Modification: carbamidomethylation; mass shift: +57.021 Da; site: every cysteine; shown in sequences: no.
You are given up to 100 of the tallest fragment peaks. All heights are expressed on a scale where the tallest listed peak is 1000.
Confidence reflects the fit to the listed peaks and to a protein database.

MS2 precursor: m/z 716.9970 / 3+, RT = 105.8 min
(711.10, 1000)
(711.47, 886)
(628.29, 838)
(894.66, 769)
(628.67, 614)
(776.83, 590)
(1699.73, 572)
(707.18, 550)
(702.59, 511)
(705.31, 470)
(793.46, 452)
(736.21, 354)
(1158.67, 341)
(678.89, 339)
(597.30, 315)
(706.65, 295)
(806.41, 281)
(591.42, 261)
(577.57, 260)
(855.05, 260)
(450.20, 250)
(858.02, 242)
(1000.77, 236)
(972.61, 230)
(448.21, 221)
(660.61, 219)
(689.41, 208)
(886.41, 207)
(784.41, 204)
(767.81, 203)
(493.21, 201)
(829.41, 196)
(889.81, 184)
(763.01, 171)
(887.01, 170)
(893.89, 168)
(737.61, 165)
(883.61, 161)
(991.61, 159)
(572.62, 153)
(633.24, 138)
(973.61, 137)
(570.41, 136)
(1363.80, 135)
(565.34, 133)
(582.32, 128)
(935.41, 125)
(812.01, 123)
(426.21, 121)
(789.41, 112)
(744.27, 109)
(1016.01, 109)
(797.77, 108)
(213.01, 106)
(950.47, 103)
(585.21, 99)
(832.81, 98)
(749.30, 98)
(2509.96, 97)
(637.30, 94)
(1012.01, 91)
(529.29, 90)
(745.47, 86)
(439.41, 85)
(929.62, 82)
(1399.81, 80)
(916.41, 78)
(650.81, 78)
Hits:
1. HTVNLIDTPGDQNFFSDTK (99%)
Mods: none | Elemental formula: C94H141N25O33 | Monoisotopic mass: 2148.0124 Da | Bond coverage: 10 of 18 | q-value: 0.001 | Protein match: Elongation factor G (fusA2, A0A975GQC8) | Residues: 73-91 | Protein's organism: Desulfonema magnum | Stretches of unproven order: H1-L5, G10-D11, Q12-N13, D17-K19
Peak labels: 711.10 = prec-H2O+++, 628.29 = y_11++, 776.83 = b_14++, 1699.73 = b_15, 793.46 = b_7, 736.21 = y_13++, 1158.67 = y_10, 678.89 = y_12++, 597.30 = y_5, 450.20 = y_4, 448.21 = b_8++, 767.81 = b_14-H2O++, 893.89 = b_16++, 991.61 = b_9, 565.34 = b_5, 582.32 = b_11++, 744.27 = y_6, 637.30 = b_12-H2O++

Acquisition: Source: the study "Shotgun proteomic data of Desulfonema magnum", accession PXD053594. The sample originates from Desulfonema magnum str. Montpellier. Conditions of this sample: material: cells; medium: succinate; extract: whole-cell lysate, in-solution tryptic digest (shotgun). Digestion protease: trypsin. Note that the instrument was Bruker Daltonics amaZon series. Fragments were measured at unit resolution, so match them within 0.5 m/z.